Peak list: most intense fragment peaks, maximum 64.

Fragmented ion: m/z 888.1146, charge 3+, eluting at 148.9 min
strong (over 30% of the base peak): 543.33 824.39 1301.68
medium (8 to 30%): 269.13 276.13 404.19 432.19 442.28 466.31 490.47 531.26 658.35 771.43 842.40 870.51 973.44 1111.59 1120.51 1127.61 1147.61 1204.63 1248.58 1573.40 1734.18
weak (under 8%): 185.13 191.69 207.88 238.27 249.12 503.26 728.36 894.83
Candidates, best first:
#1 GVHTTTSSAMFQLPGGGYVIDTPGIR [90%]
Precursor mass error: -0.0 ppm | Intensity explained: 77% | Bond coverage: 12 of 25
Annotation: [(269.13, "int PGGG"), (276.13, "int FQ"), (432.19, "int PGGGY"), (442.28, "y(4)"), (531.26, "int PGGGYV"), (543.33, "y(5)"), (658.35, "y(6)"), (771.43, "y(7)"), (824.39, "b(9)-H2O"), (842.40, "b(9)"), (870.51, "y(8)"), (973.44, "b(10)"), (1120.51, "b(11)"), (1147.61, "y(11)"), (1204.63, "y(12)"), (1248.58, "b(12)"), (1301.68, "y(13)")]

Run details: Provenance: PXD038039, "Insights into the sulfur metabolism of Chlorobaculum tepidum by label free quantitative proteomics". Sample organism: Chlorobaculum tepidum TLS. The sample: material: whole cell lysate; time: 40 hours post incubation. Cleaved with trypsin. Dissociation method: HCD.